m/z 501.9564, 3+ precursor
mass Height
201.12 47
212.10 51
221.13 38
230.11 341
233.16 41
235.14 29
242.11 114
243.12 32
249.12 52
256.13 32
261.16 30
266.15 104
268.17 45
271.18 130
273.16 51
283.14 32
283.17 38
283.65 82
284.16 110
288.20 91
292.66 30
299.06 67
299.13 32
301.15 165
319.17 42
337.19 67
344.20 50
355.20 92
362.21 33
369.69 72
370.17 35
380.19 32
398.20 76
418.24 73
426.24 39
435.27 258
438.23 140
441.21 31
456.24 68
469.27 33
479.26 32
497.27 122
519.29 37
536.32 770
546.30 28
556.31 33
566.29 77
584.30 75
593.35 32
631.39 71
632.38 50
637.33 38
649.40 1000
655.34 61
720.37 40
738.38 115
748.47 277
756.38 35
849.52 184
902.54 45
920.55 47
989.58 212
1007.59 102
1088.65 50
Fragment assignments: [(212.10, "b3-H2O"), (230.11, "b3"), (249.12, "TF internal"), (261.16, "FL internal"), (266.15, "PVS-H2O internal"), (271.18, "y2-NH3"), (283.14, "b4-H2O"), (284.16, "PVS internal"), (288.20, "y2"), (301.15, "b4"), (380.19, "b5-H2O"), (398.20, "b5"), (418.24, "y3-NH3"), (435.27, "y3"), (456.24, "PVSAT internal"), (479.26, "b6-H2O"), (497.27, "b6"), (519.29, "y4-NH3"), (536.32, "y4"), (556.31, "a7"), (566.29, "b7-H2O"), (584.30, "b7"), (593.35, "y11-H2O²⁺"), (631.39, "y5-H2O"), (632.38, "y5-NH3"), (637.33, "b8-H2O"), (649.40, "y5"), (655.34, "b8"), (738.38, "b9-H2O"), (748.47, "y6"), (756.38, "b9"), (849.52, "y7"), (902.54, "y8-H2O"), (920.55, "y8"), (989.58, "y9-H2O"), (1007.59, "y9"), (1088.65, "y10-H2O")]
Possible identities:
1) TGAAPVSATVLTFLR - 0.99
Backbone bonds with an ion: 11 of 14
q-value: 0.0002
Protein match: Long-chain-fatty-acid--CoA ligase 1 (Acsl1, P18163)
Protein positions: 434-448
Species: Rattus norvegicus
Cleavage: one end was not made by the enzyme

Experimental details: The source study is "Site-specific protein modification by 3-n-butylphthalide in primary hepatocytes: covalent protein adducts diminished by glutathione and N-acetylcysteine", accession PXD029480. The analysed material came from Rattus norvegicus. Protein digestion was performed with trypsin. Instrument: Q Exactive HF-X.